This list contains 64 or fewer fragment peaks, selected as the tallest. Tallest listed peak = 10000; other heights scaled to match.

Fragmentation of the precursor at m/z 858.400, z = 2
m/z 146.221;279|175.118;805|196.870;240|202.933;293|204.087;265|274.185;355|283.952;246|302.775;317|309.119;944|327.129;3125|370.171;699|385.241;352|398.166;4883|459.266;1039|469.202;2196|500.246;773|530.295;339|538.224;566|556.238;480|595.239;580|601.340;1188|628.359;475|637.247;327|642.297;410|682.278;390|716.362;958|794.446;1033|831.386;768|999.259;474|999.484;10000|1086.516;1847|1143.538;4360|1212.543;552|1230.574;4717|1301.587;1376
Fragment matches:
  175.118 y1
  274.185 y2
  327.129 b4-NH3
  398.166 b5-NH3
  459.266 y5
  469.202 b6-NH3
  500.246 y11(2+)
  556.238 b7-NH3
  601.340 y7
  642.297 y15-H2O(2+)
  716.362 y8
  831.386 y9
  999.484 y11
  1086.516 y12
  1143.538 y13
  1212.543 y14-H2O
  1230.574 y14
Assignment: QASGAASGSPADDAAGGAVR
Est. probability: 0.99
Molecular formula: C67H110N24O29; Theoretical neutral mass: 1714.7871 Da; Measured neutral mass: 1714.785 Da

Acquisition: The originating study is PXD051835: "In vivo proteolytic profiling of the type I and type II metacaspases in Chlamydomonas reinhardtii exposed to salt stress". Organism: Chlamydomonas reinhardtii. The proteins underwent trypsin digestion. Analysis was carried out on Q Exactive HF.